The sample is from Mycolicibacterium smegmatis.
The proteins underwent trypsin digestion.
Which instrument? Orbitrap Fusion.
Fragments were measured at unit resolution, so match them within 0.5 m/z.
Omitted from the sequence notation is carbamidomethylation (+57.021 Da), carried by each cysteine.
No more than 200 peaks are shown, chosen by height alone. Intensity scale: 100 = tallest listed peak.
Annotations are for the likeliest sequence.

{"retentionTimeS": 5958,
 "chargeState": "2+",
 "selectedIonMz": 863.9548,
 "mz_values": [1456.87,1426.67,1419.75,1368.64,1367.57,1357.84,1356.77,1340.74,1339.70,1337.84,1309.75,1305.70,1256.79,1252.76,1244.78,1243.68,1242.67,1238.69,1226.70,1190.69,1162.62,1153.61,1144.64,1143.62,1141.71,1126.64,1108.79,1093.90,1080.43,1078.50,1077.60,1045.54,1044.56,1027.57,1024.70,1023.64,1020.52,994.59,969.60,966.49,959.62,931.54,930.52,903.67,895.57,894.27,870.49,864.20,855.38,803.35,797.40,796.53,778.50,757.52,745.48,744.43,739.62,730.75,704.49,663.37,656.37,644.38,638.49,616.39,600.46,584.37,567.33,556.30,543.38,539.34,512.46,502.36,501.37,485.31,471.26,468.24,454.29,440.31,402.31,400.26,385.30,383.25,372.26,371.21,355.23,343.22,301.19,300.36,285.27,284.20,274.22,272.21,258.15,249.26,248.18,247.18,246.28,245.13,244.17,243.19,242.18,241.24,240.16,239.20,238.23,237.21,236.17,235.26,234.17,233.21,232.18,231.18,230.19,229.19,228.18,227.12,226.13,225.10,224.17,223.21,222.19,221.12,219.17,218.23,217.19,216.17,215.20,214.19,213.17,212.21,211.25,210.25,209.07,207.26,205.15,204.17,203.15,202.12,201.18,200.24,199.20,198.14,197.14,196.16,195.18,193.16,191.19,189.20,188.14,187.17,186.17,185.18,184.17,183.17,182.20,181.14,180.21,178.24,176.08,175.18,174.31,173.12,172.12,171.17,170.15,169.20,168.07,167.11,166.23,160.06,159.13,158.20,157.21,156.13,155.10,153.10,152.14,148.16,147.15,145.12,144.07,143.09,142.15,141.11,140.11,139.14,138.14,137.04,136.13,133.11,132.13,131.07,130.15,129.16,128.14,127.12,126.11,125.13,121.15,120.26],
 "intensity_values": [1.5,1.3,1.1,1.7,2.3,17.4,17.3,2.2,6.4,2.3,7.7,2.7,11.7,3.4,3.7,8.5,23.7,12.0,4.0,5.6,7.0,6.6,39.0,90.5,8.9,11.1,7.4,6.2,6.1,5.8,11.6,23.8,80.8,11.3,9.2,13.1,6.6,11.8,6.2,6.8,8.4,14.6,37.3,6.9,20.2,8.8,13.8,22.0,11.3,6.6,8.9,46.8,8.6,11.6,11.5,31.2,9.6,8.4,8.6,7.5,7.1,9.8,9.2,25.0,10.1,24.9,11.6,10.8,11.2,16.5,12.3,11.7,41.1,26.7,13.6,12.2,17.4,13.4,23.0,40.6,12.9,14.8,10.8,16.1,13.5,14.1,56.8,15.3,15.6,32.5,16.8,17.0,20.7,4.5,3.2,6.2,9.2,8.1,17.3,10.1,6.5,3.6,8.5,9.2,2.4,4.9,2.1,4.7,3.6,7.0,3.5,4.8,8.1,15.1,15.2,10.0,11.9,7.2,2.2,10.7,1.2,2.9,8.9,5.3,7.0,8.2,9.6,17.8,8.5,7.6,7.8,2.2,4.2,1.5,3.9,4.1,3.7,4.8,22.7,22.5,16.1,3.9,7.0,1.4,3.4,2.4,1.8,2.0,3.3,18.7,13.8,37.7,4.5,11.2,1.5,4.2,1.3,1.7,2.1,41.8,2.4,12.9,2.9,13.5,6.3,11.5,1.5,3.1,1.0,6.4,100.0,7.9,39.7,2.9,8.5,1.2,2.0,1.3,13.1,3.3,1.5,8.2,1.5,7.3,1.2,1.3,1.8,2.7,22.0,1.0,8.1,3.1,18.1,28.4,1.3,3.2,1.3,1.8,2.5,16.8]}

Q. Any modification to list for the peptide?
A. No, none.

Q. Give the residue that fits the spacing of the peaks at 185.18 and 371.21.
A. With a residue mass of 186.08, tryptophan (W) matches the gap of 186.03.

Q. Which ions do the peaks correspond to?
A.
* 175.18 = y1
* 274.22 = y2
* 402.31 = y3
* 501.37 = y4
* 616.39 = y5
* 744.43 = y6
* 930.52 = y7
* 1044.56 = y8
* 1143.62 = y9
* 1242.67 = y10
* 1356.77 = y11
* 185.18 = b2
* 371.21 = b3
* 485.31 = b4
* 584.37 = b5
* 1226.70 = b10
* 385.30 = y3-NH3
* 1027.57 = y8-NH3
* 1126.64 = y9-NH3
* 1339.70 = y11-NH3
* 167.11 = b2-H2O
* 468.24 = b4-NH3
* 567.33 = b5-NH3
* 966.49 = b8-NH3
* 157.21 = a2
* 343.22 = a3
* 159.13 = Imm-W
* 502.36 = y4 13C
* 745.48 = y6 13C
* 931.54 = y7 13C
* 1045.54 = y8 13C
* 1144.64 = y9 13C
* 1243.68 = y10 13C
* 1340.74 = y11-NH3 13C
* 1357.84 = y11 13C

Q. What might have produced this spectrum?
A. AIWNVVNWQDVQVR
Chance of being right: 0.99

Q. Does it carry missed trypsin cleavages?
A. None were missed.

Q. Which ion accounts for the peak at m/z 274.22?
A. Identity of m/z 274.22: y2 - the last 2 residues (VR), charge 1+.

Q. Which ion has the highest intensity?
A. m/z 159.13 is identified as Imm-W, representing the immonium ion of tryptophan.

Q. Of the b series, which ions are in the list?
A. b2, b3, b4, b5 and b10.